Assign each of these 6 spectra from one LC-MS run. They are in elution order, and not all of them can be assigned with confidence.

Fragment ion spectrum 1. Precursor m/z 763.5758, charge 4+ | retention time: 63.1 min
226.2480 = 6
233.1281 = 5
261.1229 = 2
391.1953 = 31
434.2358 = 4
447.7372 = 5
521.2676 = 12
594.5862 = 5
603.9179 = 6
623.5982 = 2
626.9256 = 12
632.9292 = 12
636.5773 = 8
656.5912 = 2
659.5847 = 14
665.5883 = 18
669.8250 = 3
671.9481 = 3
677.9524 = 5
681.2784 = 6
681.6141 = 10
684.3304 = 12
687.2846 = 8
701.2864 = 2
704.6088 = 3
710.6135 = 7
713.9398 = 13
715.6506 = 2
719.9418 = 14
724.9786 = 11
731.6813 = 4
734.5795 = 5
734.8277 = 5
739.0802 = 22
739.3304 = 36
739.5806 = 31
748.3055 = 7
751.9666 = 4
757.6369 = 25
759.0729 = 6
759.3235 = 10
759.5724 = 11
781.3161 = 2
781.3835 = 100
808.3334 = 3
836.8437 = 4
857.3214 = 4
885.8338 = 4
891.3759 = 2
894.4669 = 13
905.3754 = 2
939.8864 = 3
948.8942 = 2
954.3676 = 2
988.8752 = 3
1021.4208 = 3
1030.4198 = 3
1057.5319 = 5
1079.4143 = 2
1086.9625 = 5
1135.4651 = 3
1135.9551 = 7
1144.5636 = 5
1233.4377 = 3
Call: TNS[Phospho]DREFTSDHEVDGHSYLPYSSATR [40%] / TNSDREFTS[Phospho]DHEVDGHSYLPYSSATR [25%] / TNSDREFT[Phospho]SDHEVDGHSYLPYSSATR [15%] / T[Phospho]NSDREFTSDHEVDGHSYLPYSSATR [10%]
Same sequence; the site is what is uncertain.
Observed mass: 3050.274 Da
Ion assignments, taking the likeliest candidate:
226.2480 = 6 n/a
233.1281 = 5 int(PY-CO)
261.1229 = 2 int(PY)
391.1953 = 31 y(7)(2+)
434.2358 = 4 y(4)
447.7372 = 5 y(8)(2+)
521.2676 = 12 y(5)
594.5862 = 5 n/a
603.9179 = 6 n/a
623.5982 = 2 n/a
626.9256 = 12 n/a
632.9292 = 12 n/a
636.5773 = 8 b(16)(3+)
656.5912 = 2 n/a
659.5847 = 14 n/a
665.5883 = 18 b(17)(3+)
669.8250 = 3 y(12)(2+)
671.9481 = 3 n/a
677.9524 = 5 n/a
681.2784 = 6 n/a
681.6141 = 10 n/a
684.3304 = 12 y(6)
687.2846 = 8 n/a
701.2864 = 2 b(12)-H3PO4(2+)
704.6088 = 3 n/a
710.6135 = 7 n/a
713.9398 = 13 n/a
715.6506 = 2 n/a
719.9418 = 14 b(18)(3+)
724.9786 = 11 n/a
731.6813 = 4 n/a
734.5795 = 5 n/a
734.8277 = 5 n/a
739.0802 = 22 precursor-H3PO4(4+)
739.3304 = 36 precursor-H3PO4(4+) iso1
739.5806 = 31 precursor-H3PO4(4+) iso2
748.3055 = 7 n/a
751.9666 = 4 n/a
757.6369 = 25 b(19)(3+)
759.0729 = 6 precursor-H2O(4+)
759.3235 = 10 precursor-NH3(4+)
759.5724 = 11 precursor-NH3(4+) iso1
781.3161 = 2 n/a
781.3835 = 100 y(7)
808.3334 = 3 b(14)-H3PO4(2+)
836.8437 = 4 b(15)-H3PO4(2+)
857.3214 = 4 b(14)(2+)
885.8338 = 4 b(15)(2+)
891.3759 = 2 n/a
894.4669 = 13 y(8)
905.3754 = 2 b(16)-H3PO4(2+)
939.8864 = 3 n/a
948.8942 = 2 b(17)-H3PO4(2+)
954.3676 = 2 b(16)(2+)
988.8752 = 3 b(17)-H2O(2+)
1021.4208 = 3 n/a
1030.4198 = 3 b(18)-H3PO4(2+)
1057.5319 = 5 y(9)
1079.4143 = 2 b(18)(2+)
1086.9625 = 5 b(19)-H3PO4(2+)
1135.4651 = 3 b(10)-H3PO4
1135.9551 = 7 b(19)(2+)
1144.5636 = 5 y(10)
1233.4377 = 3 b(10)

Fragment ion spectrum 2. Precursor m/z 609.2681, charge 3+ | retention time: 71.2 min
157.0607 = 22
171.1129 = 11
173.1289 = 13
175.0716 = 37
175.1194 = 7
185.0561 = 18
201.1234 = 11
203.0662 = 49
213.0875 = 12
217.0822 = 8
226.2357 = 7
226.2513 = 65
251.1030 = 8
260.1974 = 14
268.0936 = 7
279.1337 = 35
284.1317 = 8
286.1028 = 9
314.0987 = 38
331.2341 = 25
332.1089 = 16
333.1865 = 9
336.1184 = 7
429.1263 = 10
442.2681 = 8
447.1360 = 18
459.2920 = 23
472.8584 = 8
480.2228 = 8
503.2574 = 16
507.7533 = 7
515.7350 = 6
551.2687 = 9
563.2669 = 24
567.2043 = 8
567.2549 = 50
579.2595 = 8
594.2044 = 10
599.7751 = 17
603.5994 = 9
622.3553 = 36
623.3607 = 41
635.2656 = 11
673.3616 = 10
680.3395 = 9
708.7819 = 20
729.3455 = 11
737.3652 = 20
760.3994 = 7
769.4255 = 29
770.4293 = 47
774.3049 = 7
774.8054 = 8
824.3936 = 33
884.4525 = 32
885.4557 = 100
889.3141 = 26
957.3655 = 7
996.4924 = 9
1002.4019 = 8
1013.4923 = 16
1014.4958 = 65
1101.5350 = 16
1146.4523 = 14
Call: KYSS[Phospho]MPDISGLSM[Oxidation]SAR [60%] / KY[Phospho]SSMPDISGLSM[Oxidation]SAR [20%] / KYS[Phospho]SMPDISGLSM[Oxidation]SAR [15%]
Same sequence; the site is what is uncertain.
Observed mass: 1824.782 Da
Ion assignments, taking the likeliest candidate:
157.0607 = 22 n/a
171.1129 = 11 n/a
173.1289 = 13 n/a
175.0716 = 37 n/a
175.1194 = 7 y(1)
185.0561 = 18 n/a
201.1234 = 11 n/a
203.0662 = 49 n/a
213.0875 = 12 n/a
217.0822 = 8 n/a
226.2357 = 7 n/a
226.2513 = 65 n/a
251.1030 = 8 n/a
260.1974 = 14 n/a
268.0936 = 7 n/a
279.1337 = 35 n/a
284.1317 = 8 y(5)(2+)
286.1028 = 9 n/a
314.0987 = 38 n/a
331.2341 = 25 n/a
332.1089 = 16 n/a
333.1865 = 9 y(3)
336.1184 = 7 n/a
429.1263 = 10 n/a
442.2681 = 8 n/a
447.1360 = 18 n/a
459.2920 = 23 n/a
472.8584 = 8 n/a
480.2228 = 8 y(4)
503.2574 = 16 y(5)-CH4SO
507.7533 = 7 n/a
515.7350 = 6 n/a
551.2687 = 9 n/a
563.2669 = 24 n/a
567.2043 = 8 n/a
567.2549 = 50 y(5)
579.2595 = 8 b(5)-H3PO4
594.2044 = 10 n/a
599.7751 = 17 n/a
603.5994 = 9 n/a
622.3553 = 36 n/a
623.3607 = 41 n/a
635.2656 = 11 n/a
673.3616 = 10 y(7)-CH4SO
680.3395 = 9 y(6)
708.7819 = 20 n/a
729.3455 = 11 n/a
737.3652 = 20 y(7)
760.3994 = 7 y(8)-CH4SO
769.4255 = 29 n/a
770.4293 = 47 n/a
774.3049 = 7 n/a
774.8054 = 8 n/a
824.3936 = 33 y(8)
884.4525 = 32 n/a
885.4557 = 100 n/a
889.3141 = 26 b(7)
957.3655 = 7 n/a
996.4924 = 9 n/a
1002.4019 = 8 b(8)
1013.4923 = 16 n/a
1014.4958 = 65 n/a
1101.5350 = 16 n/a
1146.4523 = 14 b(10)

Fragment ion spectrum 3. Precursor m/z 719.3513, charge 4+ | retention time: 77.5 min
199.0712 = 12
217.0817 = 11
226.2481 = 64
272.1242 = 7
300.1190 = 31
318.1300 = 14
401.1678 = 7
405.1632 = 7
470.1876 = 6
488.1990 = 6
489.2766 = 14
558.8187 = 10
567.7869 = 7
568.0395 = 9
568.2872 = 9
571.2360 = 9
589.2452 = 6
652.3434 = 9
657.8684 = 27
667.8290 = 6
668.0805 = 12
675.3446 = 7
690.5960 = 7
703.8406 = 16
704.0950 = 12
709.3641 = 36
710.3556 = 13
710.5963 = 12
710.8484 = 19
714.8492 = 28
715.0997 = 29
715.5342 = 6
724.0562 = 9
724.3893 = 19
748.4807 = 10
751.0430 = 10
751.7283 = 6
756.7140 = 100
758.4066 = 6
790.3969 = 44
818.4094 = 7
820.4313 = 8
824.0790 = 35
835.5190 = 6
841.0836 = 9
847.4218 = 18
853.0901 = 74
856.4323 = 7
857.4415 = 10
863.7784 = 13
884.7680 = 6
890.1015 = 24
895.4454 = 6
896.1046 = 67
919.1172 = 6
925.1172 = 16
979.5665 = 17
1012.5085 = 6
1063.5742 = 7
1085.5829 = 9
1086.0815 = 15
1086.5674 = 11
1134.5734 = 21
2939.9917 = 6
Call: TSESTTPFSSRPTT[Phospho]PTHGSSPIHLLR [75%] / TSESTTPFSSRPT[Phospho]TPTHGSSPIHLLR [15%]
Same sequence; the site is what is uncertain.
Observed mass: 2873.376 Da
Ion assignments, taking the likeliest candidate:
199.0712 = 12 int(SE-H2O)
217.0817 = 11 int(SE)
226.2481 = 64 n/a
272.1242 = 7 int(SSP)
300.1190 = 31 b(3)-H2O
318.1300 = 14 b(3)
401.1678 = 7 n/a
405.1632 = 7 b(4)
470.1876 = 6 n/a
488.1990 = 6 b(5)-H2O
489.2766 = 14 n/a
558.8187 = 10 y(10)(2+)
567.7869 = 7 n/a
568.0395 = 9 n/a
568.2872 = 9 n/a
571.2360 = 9 n/a
589.2452 = 6 b(6)-H2O
652.3434 = 9 n/a
657.8684 = 27 y(12)(2+)
667.8290 = 6 n/a
668.0805 = 12 n/a
675.3446 = 7 y(18)(3+)
690.5960 = 7 n/a
703.8406 = 16 n/a
704.0950 = 12 n/a
709.3641 = 36 n/a
710.3556 = 13 n/a
710.5963 = 12 n/a
710.8484 = 19 n/a
714.8492 = 28 precursor-H2O(4+)
715.0997 = 29 precursor-NH3(4+)
715.5342 = 6 n/a
724.0562 = 9 n/a
724.3893 = 19 n/a
748.4807 = 10 y(6)
751.0430 = 10 n/a
751.7283 = 6 n/a
756.7140 = 100 y(20)(3+)
758.4066 = 6 n/a
790.3969 = 44 y(21)(3+)
818.4094 = 7 n/a
820.4313 = 8 n/a
824.0790 = 35 y(22)(3+)
835.5190 = 6 y(7)
841.0836 = 9 n/a
847.4218 = 18 y(15)(2+)
853.0901 = 74 y(23)(3+)
856.4323 = 7 n/a
857.4415 = 10 n/a
863.7784 = 13 n/a
884.7680 = 6 n/a
890.1015 = 24 n/a
895.4454 = 6 n/a
896.1046 = 67 y(24)(3+)
919.1172 = 6 n/a
925.1172 = 16 y(25)(3+)
979.5665 = 17 y(9)
1012.5085 = 6 y(18)(2+)
1063.5742 = 7 n/a
1085.5829 = 9 y(20)-H3PO4(2+)
1086.0815 = 15 y(20)-H3PO4(2+) iso1
1086.5674 = 11 n/a
1134.5734 = 21 y(20)(2+)
2939.9917 = 6 n/a

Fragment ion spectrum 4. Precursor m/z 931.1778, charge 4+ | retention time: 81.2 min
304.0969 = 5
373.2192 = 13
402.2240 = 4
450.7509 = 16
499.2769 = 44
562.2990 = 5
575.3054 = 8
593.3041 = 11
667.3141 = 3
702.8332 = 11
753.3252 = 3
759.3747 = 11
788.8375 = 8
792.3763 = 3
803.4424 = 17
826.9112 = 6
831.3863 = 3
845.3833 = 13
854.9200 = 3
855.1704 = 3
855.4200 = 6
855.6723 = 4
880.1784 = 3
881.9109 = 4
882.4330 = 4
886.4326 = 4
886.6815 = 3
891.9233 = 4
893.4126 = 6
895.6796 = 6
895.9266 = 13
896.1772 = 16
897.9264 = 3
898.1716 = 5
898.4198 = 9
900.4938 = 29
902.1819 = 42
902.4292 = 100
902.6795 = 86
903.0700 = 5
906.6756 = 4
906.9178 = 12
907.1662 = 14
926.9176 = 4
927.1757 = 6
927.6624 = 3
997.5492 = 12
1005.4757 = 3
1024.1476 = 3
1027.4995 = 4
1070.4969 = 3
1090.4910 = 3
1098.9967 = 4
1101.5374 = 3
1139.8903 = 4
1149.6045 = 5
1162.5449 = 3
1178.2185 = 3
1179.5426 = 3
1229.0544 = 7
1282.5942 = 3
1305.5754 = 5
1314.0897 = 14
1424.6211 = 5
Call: [Acetyl]-M[Oxidation]NPSEQNHLSVEKPSQTSSGPYTS[Phospho]PPPIGYPTR [75%] / [Acetyl]-M[Oxidation]NPSEQNHLSVEKPSQTSSGPYT[Phospho]SPPPIGYPTR [10%]
Same sequence; the site is what is uncertain.
Observed mass: 3720.682 Da
Ion assignments, taking the likeliest candidate:
304.0969 = 5 b(2)
373.2192 = 13 y(3)
402.2240 = 4 y(7)(2+)
450.7509 = 16 y(8)(2+)
499.2769 = 44 y(9)(2+)
562.2990 = 5 n/a
575.3054 = 8 n/a
593.3041 = 11 y(5)
667.3141 = 3 n/a
702.8332 = 11 n/a
753.3252 = 3 n/a
759.3747 = 11 n/a
788.8375 = 8 n/a
792.3763 = 3 n/a
803.4424 = 17 y(7)
826.9112 = 6 n/a
831.3863 = 3 n/a
845.3833 = 13 n/a
854.9200 = 3 n/a
855.1704 = 3 n/a
855.4200 = 6 n/a
855.6723 = 4 n/a
880.1784 = 3 n/a
881.9109 = 4 n/a
882.4330 = 4 n/a
886.4326 = 4 n/a
886.6815 = 3 n/a
891.9233 = 4 n/a
893.4126 = 6 n/a
895.6796 = 6 n/a
895.9266 = 13 n/a
896.1772 = 16 n/a
897.9264 = 3 n/a
898.1716 = 5 n/a
898.4198 = 9 n/a
900.4938 = 29 y(8)
902.1819 = 42 n/a
902.4292 = 100 n/a
902.6795 = 86 n/a
903.0700 = 5 n/a
906.6756 = 4 precursor-H3PO4(4+)
906.9178 = 12 n/a
907.1662 = 14 n/a
926.9176 = 4 precursor-NH3(4+)
927.1757 = 6 precursor-NH3(4+) iso1
927.6624 = 3 n/a
997.5492 = 12 y(9)
1005.4757 = 3 n/a
1024.1476 = 3 n/a
1027.4995 = 4 n/a
1070.4969 = 3 n/a
1090.4910 = 3 b(20)-NH3(2+)
1098.9967 = 4 b(20)(2+)
1101.5374 = 3 n/a
1139.8903 = 4 n/a
1149.6045 = 5 n/a
1162.5449 = 3 n/a
1178.2185 = 3 y(32)(3+)
1179.5426 = 3 n/a
1229.0544 = 7 b(22)(2+)
1282.5942 = 3 n/a
1305.5754 = 5 n/a
1314.0897 = 14 b(24)-H3PO4(2+)
1424.6211 = 5 b(12)

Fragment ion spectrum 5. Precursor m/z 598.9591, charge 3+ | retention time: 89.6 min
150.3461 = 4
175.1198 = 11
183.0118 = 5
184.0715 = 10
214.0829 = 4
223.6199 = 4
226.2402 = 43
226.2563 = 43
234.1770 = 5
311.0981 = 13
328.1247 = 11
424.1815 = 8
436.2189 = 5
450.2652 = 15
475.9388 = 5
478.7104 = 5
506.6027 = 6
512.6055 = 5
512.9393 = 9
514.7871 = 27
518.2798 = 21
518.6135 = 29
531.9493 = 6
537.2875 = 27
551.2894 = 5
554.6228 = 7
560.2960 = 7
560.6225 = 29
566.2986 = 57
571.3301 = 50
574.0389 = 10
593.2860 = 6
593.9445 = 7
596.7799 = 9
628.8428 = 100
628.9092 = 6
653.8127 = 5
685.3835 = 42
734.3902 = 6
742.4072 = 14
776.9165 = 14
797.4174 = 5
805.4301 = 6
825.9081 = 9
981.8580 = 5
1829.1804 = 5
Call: SGS[Phospho]NLDIENMRPLIR [99%]
PTMs: phosphorylation on S3 | Precursor error: +3.3 ppm | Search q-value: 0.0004 | Observed mass: 1793.855 Da
Ion assignments:
150.3461 = 4 n/a
175.1198 = 11 y(1)
183.0118 = 5 n/a
184.0715 = 10 n/a
214.0829 = 4 b(3)-H3PO4
223.6199 = 4 n/a
226.2402 = 43 n/a
226.2563 = 43 n/a
234.1770 = 5 n/a
311.0981 = 13 n/a
328.1247 = 11 b(4)-H3PO4
424.1815 = 8 n/a
436.2189 = 5 n/a
450.2652 = 15 y(7)(2+)
475.9388 = 5 n/a
478.7104 = 5 n/a
506.6027 = 6 n/a
512.6055 = 5 n/a
512.9393 = 9 n/a
514.7871 = 27 y(8)(2+)
518.2798 = 21 n/a
518.6135 = 29 n/a
531.9493 = 6 n/a
537.2875 = 27 n/a
551.2894 = 5 n/a
554.6228 = 7 n/a
560.2960 = 7 n/a
560.6225 = 29 n/a
566.2986 = 57 precursor-H3PO4(3+)
571.3301 = 50 y(9)(2+)
574.0389 = 10 n/a
593.2860 = 6 precursor-NH3(3+)
593.9445 = 7 n/a
596.7799 = 9 n/a
628.8428 = 100 y(10)(2+)
628.9092 = 6 n/a
653.8127 = 5 n/a
685.3835 = 42 y(11)(2+)
734.3902 = 6 n/a
742.4072 = 14 y(12)(2+)
776.9165 = 14 y(13)-H3PO4(2+)
797.4174 = 5 n/a
805.4301 = 6 y(14)-H3PO4(2+)
825.9081 = 9 y(13)(2+)
981.8580 = 5 n/a
1829.1804 = 5 n/a

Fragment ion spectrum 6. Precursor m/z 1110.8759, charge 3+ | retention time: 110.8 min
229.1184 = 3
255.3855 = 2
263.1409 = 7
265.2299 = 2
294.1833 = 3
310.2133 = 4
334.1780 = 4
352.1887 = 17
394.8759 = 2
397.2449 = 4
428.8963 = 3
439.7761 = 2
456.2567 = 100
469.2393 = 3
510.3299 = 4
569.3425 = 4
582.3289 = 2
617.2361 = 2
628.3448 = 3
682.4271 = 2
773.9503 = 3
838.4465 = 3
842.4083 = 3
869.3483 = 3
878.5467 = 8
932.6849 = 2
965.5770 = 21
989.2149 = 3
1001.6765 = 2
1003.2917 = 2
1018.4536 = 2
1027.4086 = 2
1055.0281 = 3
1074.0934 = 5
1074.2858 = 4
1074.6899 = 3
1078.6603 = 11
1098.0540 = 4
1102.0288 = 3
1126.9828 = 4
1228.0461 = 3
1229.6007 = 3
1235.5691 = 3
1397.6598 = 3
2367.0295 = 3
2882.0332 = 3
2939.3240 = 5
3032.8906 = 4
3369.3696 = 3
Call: S[Phospho]QSGPVDATTSSSPLSDSPSGNLISPVLIPPSR [25%] / SQSGPVDATTSSS[Phospho]PLSDSPSGNLISPVLIPPSR [20%] / SQS[Phospho]GPVDATTSSSPLSDSPSGNLISPVLIPPSR [15%] / SQSGPVDATTSSSPLSDS[Phospho]PSGNLISPVLIPPSR [10%]
Same sequence; the site is what is uncertain.
Observed mass: 3329.606 Da
Ion assignments, taking the likeliest candidate:
229.1184 = 3 n/a
255.3855 = 2 n/a
263.1409 = 7 n/a
265.2299 = 2 n/a
294.1833 = 3 n/a
310.2133 = 4 int(PVL)
334.1780 = 4 n/a
352.1887 = 17 n/a
394.8759 = 2 n/a
397.2449 = 4 int(ISPV)
428.8963 = 3 n/a
439.7761 = 2 y(8)(2+)
456.2567 = 100 y(4)
469.2393 = 3 int(PSGNL)
510.3299 = 4 n/a
569.3425 = 4 y(5)
582.3289 = 2 int(PSGNLI)
617.2361 = 2 n/a
628.3448 = 3 n/a
682.4271 = 2 y(6)
773.9503 = 3 y(15)(2+)
838.4465 = 3 n/a
842.4083 = 3 n/a
869.3483 = 3 n/a
878.5467 = 8 y(8)
932.6849 = 2 n/a
965.5770 = 21 y(9)
989.2149 = 3 n/a
1001.6765 = 2 n/a
1003.2917 = 2 n/a
1018.4536 = 2 n/a
1027.4086 = 2 n/a
1055.0281 = 3 n/a
1074.0934 = 5 n/a
1074.2858 = 4 n/a
1074.6899 = 3 n/a
1078.6603 = 11 y(10)
1098.0540 = 4 n/a
1102.0288 = 3 n/a
1126.9828 = 4 n/a
1228.0461 = 3 n/a
1229.6007 = 3 n/a
1235.5691 = 3 n/a
1397.6598 = 3 b(15)-H3PO4
2367.0295 = 3 n/a
2882.0332 = 3 n/a
2939.3240 = 5 n/a
3032.8906 = 4 n/a
3369.3696 = 3 n/a

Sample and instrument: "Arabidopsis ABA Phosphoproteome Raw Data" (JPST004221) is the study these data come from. Origin (species): Arabidopsis thaliana. The sample: strain: Col-0; genotype: wild type; material: root; treatment: abscisic acid (ABA); dose: 50 µM; time: 0 min; extract: phosphopeptide enrichment (HAMMOC). The sample was digested using trypsin. Spectra were recorded on Q Exactive using HCD fragmentation.